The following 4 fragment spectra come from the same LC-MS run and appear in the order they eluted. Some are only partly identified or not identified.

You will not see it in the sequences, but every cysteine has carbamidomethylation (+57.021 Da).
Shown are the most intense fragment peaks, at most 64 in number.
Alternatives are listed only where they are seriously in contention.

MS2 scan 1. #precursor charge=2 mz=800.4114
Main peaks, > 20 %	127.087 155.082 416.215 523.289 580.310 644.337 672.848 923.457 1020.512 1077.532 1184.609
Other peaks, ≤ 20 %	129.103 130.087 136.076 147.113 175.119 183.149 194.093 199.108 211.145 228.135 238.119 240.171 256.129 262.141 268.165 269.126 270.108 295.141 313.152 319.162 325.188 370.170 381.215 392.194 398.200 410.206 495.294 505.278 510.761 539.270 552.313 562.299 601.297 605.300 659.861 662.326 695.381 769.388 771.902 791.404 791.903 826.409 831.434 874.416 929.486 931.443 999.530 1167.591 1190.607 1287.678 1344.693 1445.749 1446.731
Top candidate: GPTGPIGPPGPAGQPGDK (99%)
Backbone bonds with an ion: 15 of 17
Measured neutral mass: 1598.808 Da
Identified fragments:
- y1, 147.113
- y2, 262.141
- y3, 319.162
- y4, 416.215
- y6, 601.297
- y8, 769.388
- y9, 826.409
- y10, 923.457
- y11, 1020.512
- y11²⁺, 510.761
- y12, 1077.532
- y12²⁺, 539.270
- y13, 1190.607
- y14, 1287.678
- y14²⁺, 644.337
- y15, 1344.693
- y15²⁺, 672.848
- y16, 1445.749
- y17²⁺, 771.902
- b2, 155.082
- b3, 256.129
- b4, 313.152
- b5, 410.206
- b6, 523.289
- b7, 580.310
- b10, 831.434
- b12, 999.530
- b14, 1184.609
- y1-H2O, 129.103
- y1-NH3, 130.087
- y4-H2O, 398.200
- b3-H2O, 238.119
- b4-H2O, 295.141
- b5-H2O, 392.194
- b6-H2O, 505.278
- b7-H2O, 562.299
- b14-NH3, 1167.591
- a2, 127.087
- a3, 228.135
- a6, 495.294
- a7, 552.313
- precursor-H2O²⁺, 791.404
- precursor-NH3²⁺, 791.903
- internal-PI-CO, 183.149
- internal-PT, 199.108
- internal-PI, 211.145
- internal-GPI, 268.165
- internal-PGD, 270.108
- internal-GPIG, 325.188

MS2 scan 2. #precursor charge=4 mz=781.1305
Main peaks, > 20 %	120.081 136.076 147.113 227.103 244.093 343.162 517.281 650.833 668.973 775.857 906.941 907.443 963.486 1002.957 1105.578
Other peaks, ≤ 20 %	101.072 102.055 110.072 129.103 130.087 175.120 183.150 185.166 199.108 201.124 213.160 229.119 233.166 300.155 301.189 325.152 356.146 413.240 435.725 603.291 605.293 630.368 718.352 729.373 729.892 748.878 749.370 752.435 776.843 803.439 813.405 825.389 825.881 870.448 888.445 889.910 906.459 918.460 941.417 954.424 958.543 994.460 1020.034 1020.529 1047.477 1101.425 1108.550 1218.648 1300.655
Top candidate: VLDNYLTSPLPEEVDETSAEDEGVSQRK with an M+1 precursor (90%)
Backbone bonds with an ion: 12 of 27
Measured neutral mass: 3120.493 Da (M+1 peak)
Identified fragments:
- y1, 147.113
- y7, 803.439
- y8, 918.460
- y11²⁺, 603.291
- y14²⁺, 775.857
- y15²⁺, 825.389
- y16²⁺, 889.910
- y17²⁺, 954.424
- y18²⁺, 1002.957
- y18³⁺, 668.973
- b2, 213.160
- b5, 605.293
- b8, 906.459
- y1-H2O, 129.103
- y1-NH3, 130.087
- b8-H2O, 888.445
- a2, 185.166
- internal-LDN, 343.162
- internal-PEE, 356.146
- imm Q, 101.072
- imm E, 102.055
- imm Y, 136.076

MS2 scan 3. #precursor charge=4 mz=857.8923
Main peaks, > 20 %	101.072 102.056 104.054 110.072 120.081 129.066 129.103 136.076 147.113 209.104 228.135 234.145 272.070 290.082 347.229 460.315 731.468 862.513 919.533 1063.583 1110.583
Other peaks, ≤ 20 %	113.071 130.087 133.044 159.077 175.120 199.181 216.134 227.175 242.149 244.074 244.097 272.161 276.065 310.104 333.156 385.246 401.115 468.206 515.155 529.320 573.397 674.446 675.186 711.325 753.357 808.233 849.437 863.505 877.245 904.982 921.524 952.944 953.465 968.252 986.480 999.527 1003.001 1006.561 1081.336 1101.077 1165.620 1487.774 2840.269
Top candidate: ECENCDCLQGFQLTHSLGGGTGSGMGTLLISK with an M+1 precursor (45%) or ECENCDCLQGFQ(+0.98)LTHSLGGGTGSGMGTLLISK (40%) or ECENCDCLQ(+0.98)GFQLTHSLGGGTGSGMGTLLISK (5%)
Measured neutral mass: 3427.540 Da (M+1 peak)
Identified fragments (top candidate):
- y1, 147.113
- y2, 234.145
- y3, 347.229
- y4, 460.315
- y5, 573.397
- y6, 674.446
- y7, 731.468
- y8, 862.513
- y9, 919.533
- y10, 1006.561
- y11, 1063.583
- b2, 290.082
- b6, 808.233
- b7, 968.252
- b8, 1081.336
- y1-H2O, 129.103
- y1-NH3, 130.087
- y2-H2O, 216.134
- y21-NH3²⁺, 999.527
- y23-H2O²⁺, 1101.077
- b2-H2O, 272.070
- b3-H2O, 401.115
- b4-H2O, 515.155
- b5-H2O, 675.186
- a1, 102.056
- internal-GT, 159.077
- internal-LL-CO, 199.181
- internal-LL, 227.175
- internal-LGG, 228.135
- internal-LQ, 242.149
- internal-GTL, 272.161
- internal-CD, 276.065
- internal-QGF, 333.156
- internal-GTLL, 385.246
- imm Q, 101.072
- imm M, 104.054
- imm H, 110.072
- imm F, 120.081
- imm C(cam), 133.044

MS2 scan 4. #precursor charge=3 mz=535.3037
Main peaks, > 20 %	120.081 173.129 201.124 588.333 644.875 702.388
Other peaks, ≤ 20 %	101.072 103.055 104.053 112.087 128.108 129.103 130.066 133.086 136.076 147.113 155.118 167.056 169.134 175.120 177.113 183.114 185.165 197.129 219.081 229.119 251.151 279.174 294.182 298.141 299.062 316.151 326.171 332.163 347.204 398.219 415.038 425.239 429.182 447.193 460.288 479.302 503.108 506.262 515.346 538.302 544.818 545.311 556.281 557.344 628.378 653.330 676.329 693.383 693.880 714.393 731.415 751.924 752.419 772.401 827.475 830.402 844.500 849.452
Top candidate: TVDISMILSEAIRR (99%)
Backbone bonds with an ion: 9 of 13
Measured neutral mass: 1602.889 Da
Identified fragments:
- y1, 175.120
- y4, 515.346
- y6, 731.415
- y7, 844.500
- y9²⁺, 544.818
- y10²⁺, 588.333
- y11²⁺, 644.875
- y12²⁺, 702.388
- y13²⁺, 751.924
- b2, 201.124
- b3, 316.151
- y6-NH3, 714.393
- y7-NH3, 827.475
- y12-H2O²⁺, 693.383
- y12-NH3²⁺, 693.880
- b2-H2O, 183.114
- b3-H2O, 298.141
- a2, 173.129
- internal-SM, 219.081
- internal-DI, 229.119
- internal-ISM, 332.163
- internal-DISM, 447.193
- imm M, 104.053
- imm R-NH3, 112.087
- y13²⁺ M+1, 752.419

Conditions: Species of origin: Homo sapiens. Recorded for this sample: material: cell line; strain: TOV112D. The sample was digested using trypsin. These are HCD spectra.